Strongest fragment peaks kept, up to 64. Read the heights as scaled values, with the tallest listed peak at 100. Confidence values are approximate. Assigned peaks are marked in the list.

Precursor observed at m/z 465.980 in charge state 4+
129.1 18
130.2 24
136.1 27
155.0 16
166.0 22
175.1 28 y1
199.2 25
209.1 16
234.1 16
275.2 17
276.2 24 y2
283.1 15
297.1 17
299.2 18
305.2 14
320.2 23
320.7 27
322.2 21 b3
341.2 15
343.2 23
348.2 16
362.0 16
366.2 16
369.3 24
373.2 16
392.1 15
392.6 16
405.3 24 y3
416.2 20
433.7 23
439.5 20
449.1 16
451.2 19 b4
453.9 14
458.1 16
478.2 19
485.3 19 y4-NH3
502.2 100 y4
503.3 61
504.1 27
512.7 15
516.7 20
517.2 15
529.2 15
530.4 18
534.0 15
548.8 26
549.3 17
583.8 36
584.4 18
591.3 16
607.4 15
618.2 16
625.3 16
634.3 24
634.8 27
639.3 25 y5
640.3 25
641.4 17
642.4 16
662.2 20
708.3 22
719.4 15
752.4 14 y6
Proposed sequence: LAHEWTNQEIHPETR (0.99)
Mods: none
Elemental formula: C81H121N25O26
Calculated mass: 1859.8915 Da
Matched intensity: 20%
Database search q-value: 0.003
From protein: Metallophosphoesterase (Tery_4611, Q10VY9)
Species: Trichodesmium erythraeum
Measured neutral mass: 1859.891 Da

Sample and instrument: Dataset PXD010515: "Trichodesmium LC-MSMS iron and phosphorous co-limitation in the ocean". The sample was prepared from Trichodesmium erythraeum IMS101. For digestion, trypsin was used. MS used: Orbitrap Fusion. Fragments were measured at unit resolution, so match them within 0.5 m/z.